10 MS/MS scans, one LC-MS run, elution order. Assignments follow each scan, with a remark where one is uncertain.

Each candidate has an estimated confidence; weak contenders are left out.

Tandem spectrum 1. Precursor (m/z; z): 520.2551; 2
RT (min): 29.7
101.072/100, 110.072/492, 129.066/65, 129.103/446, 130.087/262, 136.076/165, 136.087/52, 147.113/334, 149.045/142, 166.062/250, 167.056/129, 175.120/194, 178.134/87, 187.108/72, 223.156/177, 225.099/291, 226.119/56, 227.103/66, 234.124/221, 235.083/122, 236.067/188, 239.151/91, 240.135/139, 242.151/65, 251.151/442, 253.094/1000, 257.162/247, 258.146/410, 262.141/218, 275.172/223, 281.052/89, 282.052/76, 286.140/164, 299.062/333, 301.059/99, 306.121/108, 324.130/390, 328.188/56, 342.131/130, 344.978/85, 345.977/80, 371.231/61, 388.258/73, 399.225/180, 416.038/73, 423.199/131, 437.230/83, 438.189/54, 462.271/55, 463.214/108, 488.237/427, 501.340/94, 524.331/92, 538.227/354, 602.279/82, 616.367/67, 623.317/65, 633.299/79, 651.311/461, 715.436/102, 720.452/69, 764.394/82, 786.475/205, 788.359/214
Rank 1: no peptide assigned
Neutral mass: 1038.496 Da

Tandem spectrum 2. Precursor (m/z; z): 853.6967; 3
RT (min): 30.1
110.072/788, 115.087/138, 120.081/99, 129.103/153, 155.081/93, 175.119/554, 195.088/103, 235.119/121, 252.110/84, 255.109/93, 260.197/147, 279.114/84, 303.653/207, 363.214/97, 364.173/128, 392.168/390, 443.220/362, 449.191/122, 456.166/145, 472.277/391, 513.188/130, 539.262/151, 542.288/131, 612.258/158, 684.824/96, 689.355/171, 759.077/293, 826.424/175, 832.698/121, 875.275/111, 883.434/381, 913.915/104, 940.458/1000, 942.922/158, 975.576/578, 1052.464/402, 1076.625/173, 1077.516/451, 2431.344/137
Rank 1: GM[+15.9949]GGHGYGGAGDASSGFHGGHFVHMR (90%)
Elemental formula: C108H151N37O33S2
Taxon: Homo sapiens
Neutral mass: 2558.068 Da
Ions assigned: imm. H = 110.072; imm. F = 120.081; y1 = 175.119; internal GH = 195.088; internal GGH = 252.110; b4-64 = 255.109; b5-64 = 392.168; y3 = 443.220; b6-64 = 449.191; b5 = 456.166; b6 = 513.188; y9^2 = 539.262; y4 = 542.288; y12^2 = 684.824; y5 = 689.355; y7 = 883.434; y18^2 = 913.915; y8 = 940.458; y21^2 = 1052.464; y9 = 1077.516

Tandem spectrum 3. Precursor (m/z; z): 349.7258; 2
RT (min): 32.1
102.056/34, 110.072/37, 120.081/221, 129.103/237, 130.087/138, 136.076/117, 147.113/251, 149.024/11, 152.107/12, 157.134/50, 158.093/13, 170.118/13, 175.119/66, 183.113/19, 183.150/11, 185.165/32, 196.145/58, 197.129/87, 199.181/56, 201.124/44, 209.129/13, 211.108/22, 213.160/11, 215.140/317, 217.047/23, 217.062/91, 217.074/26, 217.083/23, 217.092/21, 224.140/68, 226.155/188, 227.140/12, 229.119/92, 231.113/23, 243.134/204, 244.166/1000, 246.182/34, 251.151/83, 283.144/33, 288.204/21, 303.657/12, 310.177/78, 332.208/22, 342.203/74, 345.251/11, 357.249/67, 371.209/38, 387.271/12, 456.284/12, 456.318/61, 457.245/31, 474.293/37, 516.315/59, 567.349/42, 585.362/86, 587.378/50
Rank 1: PIIVIGS (15%) or PILVLGS (15%) or PLLVLGS (15%)
Leucine and isoleucine cannot be told apart here.
Neutral mass: 697.437 Da
Ions assigned (first sequence): a2 = 183.150

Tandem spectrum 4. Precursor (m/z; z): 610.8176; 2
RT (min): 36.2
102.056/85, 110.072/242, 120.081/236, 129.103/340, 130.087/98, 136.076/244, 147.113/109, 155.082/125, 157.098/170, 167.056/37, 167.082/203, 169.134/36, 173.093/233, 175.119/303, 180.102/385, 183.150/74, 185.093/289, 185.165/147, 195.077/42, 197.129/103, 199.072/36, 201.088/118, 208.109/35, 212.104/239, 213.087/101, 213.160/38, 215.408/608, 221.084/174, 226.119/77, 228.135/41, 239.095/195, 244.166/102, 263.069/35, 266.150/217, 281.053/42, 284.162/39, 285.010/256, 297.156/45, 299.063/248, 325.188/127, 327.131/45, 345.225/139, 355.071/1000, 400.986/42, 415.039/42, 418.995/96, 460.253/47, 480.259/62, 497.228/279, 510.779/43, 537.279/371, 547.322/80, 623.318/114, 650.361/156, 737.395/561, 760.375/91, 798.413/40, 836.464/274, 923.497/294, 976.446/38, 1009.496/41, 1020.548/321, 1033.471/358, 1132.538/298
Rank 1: no peptide assigned
Neutral mass: 1219.621 Da

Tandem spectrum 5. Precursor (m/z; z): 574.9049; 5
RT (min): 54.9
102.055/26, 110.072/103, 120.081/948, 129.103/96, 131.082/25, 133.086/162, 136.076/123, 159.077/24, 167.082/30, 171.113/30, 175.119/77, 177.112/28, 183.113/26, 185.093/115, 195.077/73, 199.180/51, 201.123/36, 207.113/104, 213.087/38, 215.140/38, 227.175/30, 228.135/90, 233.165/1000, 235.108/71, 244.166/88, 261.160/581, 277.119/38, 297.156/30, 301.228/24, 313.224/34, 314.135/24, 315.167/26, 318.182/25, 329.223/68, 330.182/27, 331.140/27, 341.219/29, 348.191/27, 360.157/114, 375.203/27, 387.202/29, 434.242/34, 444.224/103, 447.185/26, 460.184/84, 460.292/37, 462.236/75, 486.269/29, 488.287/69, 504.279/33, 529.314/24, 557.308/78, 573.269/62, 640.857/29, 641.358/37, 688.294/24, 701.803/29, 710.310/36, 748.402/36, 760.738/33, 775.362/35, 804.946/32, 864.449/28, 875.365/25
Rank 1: no confident match
Neutral mass: 2869.488 Da

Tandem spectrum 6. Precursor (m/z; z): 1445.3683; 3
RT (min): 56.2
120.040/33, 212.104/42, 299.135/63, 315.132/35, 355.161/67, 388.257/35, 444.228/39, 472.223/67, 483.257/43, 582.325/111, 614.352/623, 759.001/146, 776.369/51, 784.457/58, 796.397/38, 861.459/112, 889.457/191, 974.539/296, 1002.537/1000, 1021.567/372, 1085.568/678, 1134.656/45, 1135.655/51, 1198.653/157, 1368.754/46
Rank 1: DRYNLNLLPGM[+15.9949]SEDGVEYDDLEPNSLAVIPGM[+15.9949]GIPEQLK (60%)
Neutral mass: 4333.083 Da
Ions assigned: internal PN = 212.104; internal PNS = 299.135; internal PEQ = 355.161; y3 = 388.257; internal PGM[+15.9949]GI = 472.223; internal PNSLA = 483.257; internal PNSLAV = 582.325; y5 = 614.352; b6 = 776.369; y7 = 784.457; a7 = 861.459; b7 = 889.457; a8 = 974.539; b8 = 1002.537; y10-64 = 1021.567; y10 = 1085.568; y11-64 = 1134.656; y11-64+i = 1135.655; y11 = 1198.653; y13 = 1368.754

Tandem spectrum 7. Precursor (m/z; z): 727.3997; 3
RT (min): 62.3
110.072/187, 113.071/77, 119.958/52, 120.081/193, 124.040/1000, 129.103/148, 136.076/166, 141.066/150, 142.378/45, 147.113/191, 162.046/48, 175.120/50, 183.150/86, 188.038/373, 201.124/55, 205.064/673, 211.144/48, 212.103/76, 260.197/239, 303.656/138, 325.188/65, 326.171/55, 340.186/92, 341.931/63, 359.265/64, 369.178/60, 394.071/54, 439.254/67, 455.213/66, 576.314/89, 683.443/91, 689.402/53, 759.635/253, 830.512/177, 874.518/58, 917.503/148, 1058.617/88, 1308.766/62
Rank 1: unknown
Neutral mass: 2179.177 Da

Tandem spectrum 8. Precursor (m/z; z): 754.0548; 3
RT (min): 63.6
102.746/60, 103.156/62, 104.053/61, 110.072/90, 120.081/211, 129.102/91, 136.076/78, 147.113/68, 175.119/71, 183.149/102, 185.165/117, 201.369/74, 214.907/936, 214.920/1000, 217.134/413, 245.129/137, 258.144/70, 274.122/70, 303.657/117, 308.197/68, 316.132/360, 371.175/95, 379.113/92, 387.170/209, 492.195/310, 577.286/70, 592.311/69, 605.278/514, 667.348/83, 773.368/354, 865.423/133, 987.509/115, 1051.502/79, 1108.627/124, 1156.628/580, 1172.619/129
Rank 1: IC[+57.0215]M[+15.9949]AIPAMAIPPLIM[+15.9949]DTLEK (85%)
Elemental formula: C99H170N22O29S4
Taxon: Homo sapiens
Neutral mass: 2259.143 Da
Ions assigned: imm. M = 104.053; y1-18 = 129.102; y1 = 147.113; y2-18 = 258.144; b2 = 274.122; internal IPP = 308.197; internal PAMA = 371.175; internal C[+57.0215]M[+15.9949]A = 379.113; b4 = 492.195; a5 = 577.286; b5 = 605.278; b7 = 773.368; y10-64 = 1108.627; y10 = 1172.619

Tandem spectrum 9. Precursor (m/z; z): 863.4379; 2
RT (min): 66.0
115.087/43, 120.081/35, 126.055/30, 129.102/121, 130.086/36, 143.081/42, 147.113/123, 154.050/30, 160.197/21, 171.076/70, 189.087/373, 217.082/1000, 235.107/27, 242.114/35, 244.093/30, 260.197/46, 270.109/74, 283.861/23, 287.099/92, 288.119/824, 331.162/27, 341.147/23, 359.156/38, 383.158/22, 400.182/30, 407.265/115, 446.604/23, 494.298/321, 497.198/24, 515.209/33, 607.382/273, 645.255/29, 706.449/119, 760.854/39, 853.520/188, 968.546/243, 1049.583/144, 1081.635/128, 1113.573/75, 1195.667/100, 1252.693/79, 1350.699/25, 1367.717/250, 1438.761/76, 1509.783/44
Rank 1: ATEGDGGGLTTARQVHR (65%)
Neutral mass: 1724.861 Da
Ions assigned: a4 = 331.162; b4-18 = 341.147; b4 = 359.156; b8 = 645.255; y8 = 968.546; y9 = 1081.635; y11 = 1195.667; y12 = 1252.693; y13-17 = 1350.699; y13 = 1367.717

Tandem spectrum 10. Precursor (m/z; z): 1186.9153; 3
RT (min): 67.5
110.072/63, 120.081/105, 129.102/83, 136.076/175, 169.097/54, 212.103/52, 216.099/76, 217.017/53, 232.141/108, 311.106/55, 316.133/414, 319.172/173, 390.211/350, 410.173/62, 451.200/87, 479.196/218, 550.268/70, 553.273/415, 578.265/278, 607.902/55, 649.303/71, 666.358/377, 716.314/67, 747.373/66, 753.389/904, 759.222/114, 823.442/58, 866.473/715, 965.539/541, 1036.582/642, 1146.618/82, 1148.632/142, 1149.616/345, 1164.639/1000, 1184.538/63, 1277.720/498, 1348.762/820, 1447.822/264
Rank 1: EKMTQIMFETFSC[+57.0215]PAMYVSIQAVLSLYASGR (90%)
Elemental formula: C158H248N38O47S4
Neutral mass: 3557.724 Da
Ions assigned: imm. F = 120.081; imm. Y = 136.076; internal PA = 169.097; internal ASG = 216.099; y2 = 232.141; y3 = 319.172; y4 = 390.211; y5 = 553.273; internal PAMYVS = 649.303; y6 = 666.358; y7 = 753.389; y8 = 866.473; y9 = 965.539; y10 = 1036.582; y11-18 = 1146.618; y11 = 1164.639; y12 = 1277.720

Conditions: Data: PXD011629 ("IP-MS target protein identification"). The sample: material: SDS-PAGE gel band of immunoprecipitate; treatment: immunoprecipitation with monoclonal antibody; extract: antibody pull-down, in-gel digest. Peptides were produced with trypsin as the protease. Spectra were acquired by HCD fragmentation.